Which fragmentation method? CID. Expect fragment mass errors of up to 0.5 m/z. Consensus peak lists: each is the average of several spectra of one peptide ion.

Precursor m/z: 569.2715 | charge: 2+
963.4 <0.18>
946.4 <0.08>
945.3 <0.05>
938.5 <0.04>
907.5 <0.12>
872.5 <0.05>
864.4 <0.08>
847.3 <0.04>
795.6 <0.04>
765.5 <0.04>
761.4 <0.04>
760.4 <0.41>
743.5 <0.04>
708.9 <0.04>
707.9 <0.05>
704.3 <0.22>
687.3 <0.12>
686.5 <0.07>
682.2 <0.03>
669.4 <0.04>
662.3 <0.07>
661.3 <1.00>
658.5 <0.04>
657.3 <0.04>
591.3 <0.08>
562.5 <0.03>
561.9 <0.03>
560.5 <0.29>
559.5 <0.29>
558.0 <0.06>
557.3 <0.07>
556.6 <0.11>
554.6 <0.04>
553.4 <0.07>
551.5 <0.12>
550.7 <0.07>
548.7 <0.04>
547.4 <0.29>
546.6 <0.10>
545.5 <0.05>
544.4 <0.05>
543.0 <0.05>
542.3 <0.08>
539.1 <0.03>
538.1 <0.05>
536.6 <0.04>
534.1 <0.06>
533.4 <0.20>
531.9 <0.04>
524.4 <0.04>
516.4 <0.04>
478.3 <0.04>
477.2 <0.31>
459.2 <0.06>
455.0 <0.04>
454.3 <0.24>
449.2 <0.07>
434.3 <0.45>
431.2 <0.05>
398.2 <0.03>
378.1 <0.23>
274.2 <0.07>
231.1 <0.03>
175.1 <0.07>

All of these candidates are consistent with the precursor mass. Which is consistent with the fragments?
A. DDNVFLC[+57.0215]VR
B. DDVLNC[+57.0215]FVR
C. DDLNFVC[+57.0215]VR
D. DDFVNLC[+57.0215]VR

Result: D, DDFVNLC[+57.0215]VR.

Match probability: 0.99
What each peak is:
175.1,y1
231.1,b2
274.2,y2
378.1,b3
434.3,y3
449.2,a4
454.3,y7^2+
459.2,b4-18
477.2,b4
478.3,b4 isotope
547.4,y4
560.5,p-18^2+
591.3,b5
661.3,y5
662.3,y5 isotope
687.3,b6-17
704.3,b6
760.4,y6
761.4,y6 isotope
847.3,b7-17
864.4,b7
907.5,y7
946.4,b8-17
963.4,b8